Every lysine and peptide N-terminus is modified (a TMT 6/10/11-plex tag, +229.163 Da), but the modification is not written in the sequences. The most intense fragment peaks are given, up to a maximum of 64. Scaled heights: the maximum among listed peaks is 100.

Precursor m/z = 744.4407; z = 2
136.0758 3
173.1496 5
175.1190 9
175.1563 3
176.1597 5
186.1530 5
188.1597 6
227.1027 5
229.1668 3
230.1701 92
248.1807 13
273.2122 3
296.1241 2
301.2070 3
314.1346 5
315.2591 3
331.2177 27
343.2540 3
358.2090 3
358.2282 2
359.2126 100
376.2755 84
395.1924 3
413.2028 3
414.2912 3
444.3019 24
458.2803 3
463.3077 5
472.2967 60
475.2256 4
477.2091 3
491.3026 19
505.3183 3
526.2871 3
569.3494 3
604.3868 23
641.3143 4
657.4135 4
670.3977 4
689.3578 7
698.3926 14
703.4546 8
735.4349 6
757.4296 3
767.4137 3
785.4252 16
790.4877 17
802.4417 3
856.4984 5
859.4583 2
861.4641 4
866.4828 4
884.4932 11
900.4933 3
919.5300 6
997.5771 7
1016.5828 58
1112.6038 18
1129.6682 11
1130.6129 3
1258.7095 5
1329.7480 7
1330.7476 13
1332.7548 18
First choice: ELPESVLDK - 99%
Elemental formula: C61[13C]8H116N12[15N]2O21 | Precursor mass error: +1.3 ppm | Backbone bonds with an ion: 8 of 8 | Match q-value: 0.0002 | Protein: RE69557p (SLC22A, Q9VNX2) | Observed mass: 1486.867 Da | Stretches of unproven order: none
What each peak is: y1 at 376.2755, y2 at 491.3026, y3 at 604.3868, y4 at 703.4546, y5 at 790.4877, y6 at 919.5300, y7 at 1016.5828, y8 at 1129.6682, b1 at 359.2126, b2 at 472.2967, b3 at 569.3494, b4 at 698.3926, b5 at 785.4252, b6 at 884.4932, b7 at 997.5771, b8 at 1112.6038, b5-H2O at 767.4137, b6-H2O at 866.4828, a1 at 331.2177, a2 at 444.3019, a4 at 670.3977, a5 at 757.4296, a6 at 856.4984, prec-H2O++ at 735.4349, internal-PE at 227.1027, internal-PES-H2O at 296.1241, internal-PES at 314.1346, internal-PESV at 413.2028, internal-PESVL at 526.2871, internal-PESVLD at 641.3143, tag ion at 230.1701

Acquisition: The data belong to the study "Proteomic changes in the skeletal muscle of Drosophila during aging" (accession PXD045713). The sample was prepared from Drosophila melanogaster. Experimental condition: run type: fraction series; strain: w1118; material: thorax (skeletal muscle), male; mixed conditions: age 1 week and 8 weeks; fraction: 11. The sample was digested using trypsin. Spectra were acquired by HCD fragmentation; the instrument was Orbitrap Fusion.